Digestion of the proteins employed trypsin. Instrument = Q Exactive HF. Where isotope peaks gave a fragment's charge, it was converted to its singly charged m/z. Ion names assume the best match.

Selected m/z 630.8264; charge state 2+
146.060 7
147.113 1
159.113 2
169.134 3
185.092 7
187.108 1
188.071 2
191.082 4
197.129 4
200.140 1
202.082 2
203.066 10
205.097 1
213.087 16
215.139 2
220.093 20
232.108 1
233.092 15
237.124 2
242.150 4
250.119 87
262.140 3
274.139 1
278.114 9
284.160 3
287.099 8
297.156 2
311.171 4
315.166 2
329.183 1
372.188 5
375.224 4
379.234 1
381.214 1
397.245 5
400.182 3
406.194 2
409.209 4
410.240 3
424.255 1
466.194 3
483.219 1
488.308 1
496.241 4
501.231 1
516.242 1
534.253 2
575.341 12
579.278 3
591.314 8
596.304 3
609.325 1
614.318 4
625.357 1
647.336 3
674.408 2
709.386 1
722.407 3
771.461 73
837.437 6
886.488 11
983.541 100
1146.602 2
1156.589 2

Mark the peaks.
147.113 (y1 +K), 262.140 (y2 +D), 375.224 (y3 +I), 488.308 (y4 +I), 575.341 (y5 +S), 674.408 (y6 +V), 771.461 (y7 +P), 886.488 (y8 +D), 983.541 (y9 +P), 1146.602 (y10 +Y), 278.114 (b2 +NY), 250.119 (a2), 159.113 (int VS-CO), 169.134 (int PV-CO), 185.092 (int PD-CO), 187.108 (int VS), 197.129 (int PV), 213.087 (int PD), 284.160 (int PVS), 397.245 (int PVSI), 409.209 (int PDPV), 496.241 (int PDPVS), 609.325 (int PDPVSI), 625.357 (int PVSIID)

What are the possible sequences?
NYPDPVSIIDK (0.99)